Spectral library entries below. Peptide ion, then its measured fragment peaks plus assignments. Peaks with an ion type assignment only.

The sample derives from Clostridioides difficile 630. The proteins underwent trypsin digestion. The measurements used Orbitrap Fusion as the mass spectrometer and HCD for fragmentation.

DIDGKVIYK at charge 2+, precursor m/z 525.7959
147.113:148 y1
201.123:999 a2
229.118:115 b2
301.152:67 int DGK
310.176:129 y2
344.150:23 b3
354.228:24 y6^2
398.277:44 int GKVI
400.222:116 int DGKV
411.740:57 y7^2
423.259:101 y3
468.281:33 y8^2
516.789:34 parent-H2O^2
522.335:61 y4
628.333:71 b6
707.445:100 y6
741.410:35 b7
822.473:314 y7
Certainty: high, 99%

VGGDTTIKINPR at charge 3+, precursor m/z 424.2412
158.092:185 y1-NH3
175.119:999 y1
255.145:229 y2-NH3
272.172:185 y2
386.215:239 y3
499.299:572 y4
627.394:928 y5
740.477:464 y6
841.525:369 y7
Certainty: high, 99%

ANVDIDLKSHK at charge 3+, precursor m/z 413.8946
147.112:999 y1
158.091:273 a2
169.061:967 b2-NH3
186.087:499 b2
266.159:387 y2-H2O
344.147:445 int DID
371.204:980 y3
499.299:576 y4
612.387:587 y5
727.408:944 y6
955.516:610 y8
Certainty: high, 99%

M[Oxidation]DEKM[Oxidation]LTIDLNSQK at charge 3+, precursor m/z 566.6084
147.112:178 y1
258.146:182 y2-NH3
362.202:303 y3
476.251:330 y4
520.205:165 b4
589.333:363 y5
667.247:197 b5
704.360:999 y6
817.447:375 y7
918.484:192 y8
Certainty: high, 99%